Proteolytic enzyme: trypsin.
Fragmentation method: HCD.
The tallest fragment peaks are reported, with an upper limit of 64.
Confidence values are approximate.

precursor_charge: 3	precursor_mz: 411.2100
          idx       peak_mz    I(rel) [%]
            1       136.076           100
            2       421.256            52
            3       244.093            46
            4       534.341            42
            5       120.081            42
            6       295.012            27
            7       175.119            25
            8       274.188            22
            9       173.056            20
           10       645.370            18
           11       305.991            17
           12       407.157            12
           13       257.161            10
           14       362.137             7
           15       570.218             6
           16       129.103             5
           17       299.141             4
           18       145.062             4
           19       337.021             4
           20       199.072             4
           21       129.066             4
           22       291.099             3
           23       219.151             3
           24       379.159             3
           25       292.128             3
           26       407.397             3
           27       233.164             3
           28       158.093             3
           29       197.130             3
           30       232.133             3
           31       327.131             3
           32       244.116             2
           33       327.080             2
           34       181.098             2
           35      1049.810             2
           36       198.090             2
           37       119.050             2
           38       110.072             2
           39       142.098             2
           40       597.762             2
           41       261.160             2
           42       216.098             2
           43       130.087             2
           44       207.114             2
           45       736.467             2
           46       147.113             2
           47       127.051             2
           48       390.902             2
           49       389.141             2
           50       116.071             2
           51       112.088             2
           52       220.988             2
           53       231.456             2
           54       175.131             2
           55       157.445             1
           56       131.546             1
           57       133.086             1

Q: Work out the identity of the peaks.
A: 175.119: y1, 274.188: y2, 421.256: y3, 534.341: y4, 173.056: b2, 244.093: b3, 407.157: b4, 570.218: b5, 158.093: y1-NH3, 257.161: y2-NH3, 645.370: y5-NH3, 145.062: a2, 216.098: a3, 379.159: a4, 129.066: internal-GA, 233.164: internal-LF-CO, 261.160: internal-LF, 292.128: internal-YQ, 299.141: internal-YY-CO, 327.131: internal-YY, 112.088: Imm-R-NH3, 120.081: Imm-F, 136.076: Imm-Y

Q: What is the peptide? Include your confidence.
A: DGAYYQLFVR
Assignment confidence: 0.99
Alternatives: -

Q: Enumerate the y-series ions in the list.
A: y1, y2, y3 and y4.